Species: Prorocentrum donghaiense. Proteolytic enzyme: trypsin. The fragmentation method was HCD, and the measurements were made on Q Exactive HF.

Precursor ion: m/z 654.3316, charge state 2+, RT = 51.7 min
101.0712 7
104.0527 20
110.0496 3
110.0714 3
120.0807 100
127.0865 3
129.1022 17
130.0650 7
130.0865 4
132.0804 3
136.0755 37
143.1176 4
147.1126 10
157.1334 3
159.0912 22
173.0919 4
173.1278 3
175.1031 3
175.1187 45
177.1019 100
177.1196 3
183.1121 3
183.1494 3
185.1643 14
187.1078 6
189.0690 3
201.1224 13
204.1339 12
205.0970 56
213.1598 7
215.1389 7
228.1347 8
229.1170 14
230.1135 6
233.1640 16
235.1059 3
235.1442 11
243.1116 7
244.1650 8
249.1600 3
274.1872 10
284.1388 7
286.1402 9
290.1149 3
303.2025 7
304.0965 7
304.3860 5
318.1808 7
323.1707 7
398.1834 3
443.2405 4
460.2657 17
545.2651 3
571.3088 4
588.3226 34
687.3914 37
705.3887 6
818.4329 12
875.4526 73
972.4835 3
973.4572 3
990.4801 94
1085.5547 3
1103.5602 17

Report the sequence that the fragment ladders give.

Precursor neutral mass is 1306.649 Da (m/z 654.3316, charge state 2+).

y series | from C-terminus | start H2O + H+ (19.018):
y1 175.1187: +156.1009 = R
y2 274.1872: +99.0685 = V
y3 460.2657: +186.0785 = W
y4 588.3226: +128.0569 = Q
y5 687.3914: +99.0688 = V
y6 818.4329: +131.0415 = M
y7 875.4526: +57.0197 = G
y8 990.4801: +115.0275 = D
y9 1103.5602: +113.0801 = L/I
Difference between MH+ and the last y ion: 204.10 = perhaps F + G (order unknown)

b ions: N-terminus first, starting mass one proton (1.007):
b2 205.0970: +204.0897 = perhaps F + G (order unknown)
b3 318.1808: +113.0838 = L/I

Together the steps give (204.0897 Da)LDGMVQWVR, with each open stretch written as its mass. Any L could be I.

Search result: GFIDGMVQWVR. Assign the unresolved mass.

GF accounts for the 204.0897 gap (calc. 204.090).
The whole peptide comes to 1306.649 Da, against 1306.649 measured.

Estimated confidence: almost certain
Matched peaks: 120.0807 Imm-F | 177.1019 a2 | 990.4801 y8 | 875.4526 y7 | 205.0970 b2 | 175.1187 y1 | 687.3914 y5 | 588.3226 y4 | 159.0912 Imm-W | 104.0527 Imm-M | 1103.5602 y9 | 460.2657 y3 | 229.1170 int(ID) | 201.1224 int(ID-CO) | 818.4329 y6 | 274.1872 y2 | 286.1402 int(IDG) | 228.1347 int(VQ) | 101.0712 Imm-Q | 304.0965 int(DGM) | 318.1808 b3 | 443.2405 y3-NH3 | 973.4572 y8-NH3 | 189.0690 int(GM) | 1085.5547 y9-H2O